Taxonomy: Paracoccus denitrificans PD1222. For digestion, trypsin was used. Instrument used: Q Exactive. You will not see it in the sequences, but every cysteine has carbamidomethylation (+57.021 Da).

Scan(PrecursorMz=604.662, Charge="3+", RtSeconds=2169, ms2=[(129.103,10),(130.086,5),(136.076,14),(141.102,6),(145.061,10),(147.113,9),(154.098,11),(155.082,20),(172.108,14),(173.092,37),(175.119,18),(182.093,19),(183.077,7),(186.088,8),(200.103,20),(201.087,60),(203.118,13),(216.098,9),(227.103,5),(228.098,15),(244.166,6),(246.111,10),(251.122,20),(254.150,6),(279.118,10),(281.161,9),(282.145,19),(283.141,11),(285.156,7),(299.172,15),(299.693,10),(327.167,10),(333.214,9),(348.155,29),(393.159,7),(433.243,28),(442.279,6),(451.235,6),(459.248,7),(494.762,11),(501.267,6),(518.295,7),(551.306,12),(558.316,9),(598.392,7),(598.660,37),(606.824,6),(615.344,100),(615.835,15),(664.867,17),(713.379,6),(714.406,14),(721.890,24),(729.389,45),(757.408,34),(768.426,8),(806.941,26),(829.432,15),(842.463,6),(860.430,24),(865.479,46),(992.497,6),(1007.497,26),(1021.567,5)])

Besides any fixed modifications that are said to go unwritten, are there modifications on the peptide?
No, there is none to report.

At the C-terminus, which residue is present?
R = arginine.

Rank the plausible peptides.
QAVANVQLSTSDRPVAR - secure

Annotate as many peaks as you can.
{"a2": 172.108, "y1": 175.119, "b2-H2O": 182.093, "b2-NH3": 183.077, "b2": 200.103, "b3-H2O": 281.161, "b3-NH3": 282.145, "VAN internal": 285.156, "b3": 299.172, "y5 2+": 299.693, "y4": 442.279, "y9 2+": 494.762, "y10 2+": 551.306, "precursor-H2O 3+": 598.660, "y11-NH3 2+": 606.824, "y12 2+": 664.867, "y13-NH3 2+": 713.379, "y13 2+": 721.890, "y14 2+": 757.408, "y15 2+": 806.941, "y16 2+": 842.463}
Likely co-fragmented peptide: AEFMNPGQSVK (2+, m/z 604.29): y1 147.113, b2 201.087, y3 333.214, b3 348.155, y5 518.295, y6 615.344, y7 729.389, y8 860.430, y9 1007.497